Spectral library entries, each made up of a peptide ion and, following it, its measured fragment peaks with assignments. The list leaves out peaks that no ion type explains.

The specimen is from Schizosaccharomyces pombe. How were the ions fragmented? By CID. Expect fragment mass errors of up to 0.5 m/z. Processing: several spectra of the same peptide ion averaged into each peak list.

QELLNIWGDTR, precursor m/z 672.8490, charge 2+
276.1 = 255 y2
448.3 = 103 y4
581.3 = 88 b5-17
634.4 = 452 y5
635.3 = 228 y5 M+1
663.7 = 1000 precursor-18(2+)
694.3 = 371 b6-17
695.2 = 42 b6-17 M+1
747.6 = 127 y6
748.6 = 62 y6 M+1
844.4 = 67 y7-17
861.2 = 204 y7
879.6 = 36 b7-18
880.5 = 120 b7-17
897.4 = 45 b7
974.5 = 63 y8
1051.4 = 193 b9-18
Assignment confidence: 0.99